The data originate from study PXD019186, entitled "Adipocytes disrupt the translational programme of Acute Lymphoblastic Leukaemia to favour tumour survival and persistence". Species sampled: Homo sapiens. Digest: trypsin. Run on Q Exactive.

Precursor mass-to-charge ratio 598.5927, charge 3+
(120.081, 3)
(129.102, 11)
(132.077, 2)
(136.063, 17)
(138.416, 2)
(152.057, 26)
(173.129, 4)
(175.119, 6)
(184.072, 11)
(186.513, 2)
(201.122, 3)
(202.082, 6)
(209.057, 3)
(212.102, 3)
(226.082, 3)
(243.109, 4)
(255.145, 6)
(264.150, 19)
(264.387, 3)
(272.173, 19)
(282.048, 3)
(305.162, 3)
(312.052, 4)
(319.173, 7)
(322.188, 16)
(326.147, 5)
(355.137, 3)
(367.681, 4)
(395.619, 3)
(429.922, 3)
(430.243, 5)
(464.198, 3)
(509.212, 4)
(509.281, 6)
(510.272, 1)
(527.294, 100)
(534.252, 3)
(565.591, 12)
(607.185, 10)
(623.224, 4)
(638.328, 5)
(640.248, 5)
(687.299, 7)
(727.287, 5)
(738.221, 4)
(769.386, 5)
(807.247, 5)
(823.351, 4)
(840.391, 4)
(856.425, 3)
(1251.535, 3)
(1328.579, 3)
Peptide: NS(ph)PNNMSLSNQPGTPR
Certainty: 99%
Other possibilities: -
Matched intensity: 62%; Bonds covered: 9 of 15; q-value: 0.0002; Organism: Homo sapiens; Stretches of unproven order: N1-S2, P3-N5, S7-L8, N10-Q11, G13-T14
Annotation:
  173.13 int SL-CO
  175.12 y1
  184.07 b2-H3PO4
  201.12 int SL
  202.08 int SN
  212.10 int PN
  243.11 int NQ
  255.15 y2-NH3
  264.15 y5++
  272.17 y2
  282.05 b2
  319.17 y6-H2O++
  326.15 int PNN
  430.24 y4
  509.21 b5-H3PO4
  509.28 y5-H2O
  510.27 y5-NH3
  527.29 y5
  607.19 b5
  638.33 y6-NH3
  640.25 b6-H3PO4
  727.29 b7-H3PO4
  738.22 b6
  769.39 y7
  807.25 b7-H2O
  856.43 y8